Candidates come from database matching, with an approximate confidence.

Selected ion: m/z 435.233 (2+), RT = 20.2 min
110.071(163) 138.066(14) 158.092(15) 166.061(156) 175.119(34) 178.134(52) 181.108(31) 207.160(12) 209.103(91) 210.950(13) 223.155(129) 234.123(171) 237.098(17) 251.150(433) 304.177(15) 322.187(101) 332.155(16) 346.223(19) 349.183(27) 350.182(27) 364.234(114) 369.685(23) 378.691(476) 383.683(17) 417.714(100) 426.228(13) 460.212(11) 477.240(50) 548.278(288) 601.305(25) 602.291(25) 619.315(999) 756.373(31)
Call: LHAAQSSR [very strong, 99%]
Mods: none
Elemental formula: C35H60N14O12
Bond coverage: 6 of 7
Protein: tRNA-dihydrouridine(20) synthase [NAD(P)+]-like (DUS2, Q9NX74)
Organism: Homo sapiens
Neutral mass: 868.451 Da
Order not shown by the fragments: none
Interpreted peaks:
110.071,immonium H
158.092,y1-NH3+
175.119,y1+
181.108,int(HA-CO)
209.103,int(HA)
223.155,a2+
251.150,b2+
304.177,b3-H2O+
322.187,b3+
332.155,y3-NH3+
349.183,y3+
369.685,y7-H2O++
378.691,y7++
426.228,parent-H2O++
460.212,y4-NH3+
477.240,y4+
548.278,y5+
601.305,y6-H2O+
602.291,y6-NH3+
619.315,y6+
756.373,y7+

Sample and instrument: Biological source: Homo sapiens. Fragmentation: HCD.